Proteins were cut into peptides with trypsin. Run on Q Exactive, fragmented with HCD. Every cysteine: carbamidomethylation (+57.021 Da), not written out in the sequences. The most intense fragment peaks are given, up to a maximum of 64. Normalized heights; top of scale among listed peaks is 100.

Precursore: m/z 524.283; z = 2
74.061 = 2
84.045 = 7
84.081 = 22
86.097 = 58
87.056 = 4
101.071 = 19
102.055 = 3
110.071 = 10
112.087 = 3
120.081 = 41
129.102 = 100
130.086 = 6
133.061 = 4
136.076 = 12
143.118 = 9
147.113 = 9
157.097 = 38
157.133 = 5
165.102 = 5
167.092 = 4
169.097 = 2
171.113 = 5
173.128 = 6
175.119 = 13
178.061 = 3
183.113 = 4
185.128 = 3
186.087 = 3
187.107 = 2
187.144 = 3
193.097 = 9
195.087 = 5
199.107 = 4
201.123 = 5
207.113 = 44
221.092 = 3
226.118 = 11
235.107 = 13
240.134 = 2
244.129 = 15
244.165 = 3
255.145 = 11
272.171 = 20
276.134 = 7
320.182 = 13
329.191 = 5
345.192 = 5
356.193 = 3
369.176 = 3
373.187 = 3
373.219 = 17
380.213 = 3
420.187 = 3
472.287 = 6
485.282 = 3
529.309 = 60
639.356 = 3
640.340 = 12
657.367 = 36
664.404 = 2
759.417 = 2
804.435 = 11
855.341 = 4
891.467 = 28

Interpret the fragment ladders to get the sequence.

The uncharged mass of the precursor at m/z 524.283 (2+) is 1046.551 Da.

With water plus a proton (19.018) as the starting point, the y ladder from the C-terminus reads:
y1 175.119: +156.101 = R
y2 272.171: +97.052 = P
y3 373.219: +101.048 = T
y4 472.287: +99.068 = V
y5 529.309: +57.022 = G
y6 657.367: +128.058 = Q
y7 804.435: +147.068 = F
y8 891.467: +87.032 = S
Between the last y ion and the whole peptide (MH+): 156.09 = maybe R, or G + V; order not shown

For the b series, read from the N-terminus and start from a proton (1.007):
b 157.097: +156.090 = maybe R, or G + V; order not shown
b 244.129: +87.032 = S

These steps get as far as <gap 156.090>SFQGVTPR, leaving the gaps open.

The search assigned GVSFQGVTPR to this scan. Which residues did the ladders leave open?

- GV: calculated 156.090, observed 156.090
Its calculated mass is 1046.551 Da, and the precursor gives 1046.551.

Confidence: firm, 99%
Explained peaks: y1 = 175.119 | y2 = 272.171 | y3 = 373.219 | y4 = 472.287 | y5 = 529.309 | y6 = 657.367 | y6^2 = 329.191 | y7 = 804.435 | y8 = 891.467 | b2 = 157.097 | b3 = 244.129 | y2-NH3 = 255.145 | y3-NH3 = 356.193 | y6-H2O = 639.356 | y6-NH3 = 640.340 | y6-H2O^2 = 320.182 | b3-H2O = 226.118 | b4-H2O = 373.187 | a2 = 129.102 | internal VS-H2O = 169.097 | internal TP-CO = 171.113 | internal VT-CO = 173.128 | internal VT-H2O = 183.113 | internal QG = 186.087 | internal VS = 187.107 | internal TP = 199.107 | internal VT = 201.123 | internal SF-CO = 207.113 | internal SF = 235.107 | internal FQ = 276.134 | internal SFQG = 420.187 | immonium T = 74.061 | immonium Q-NH3 = 84.045 | immonium Q = 101.071 | immonium R-NH3 = 112.087 | immonium F = 120.081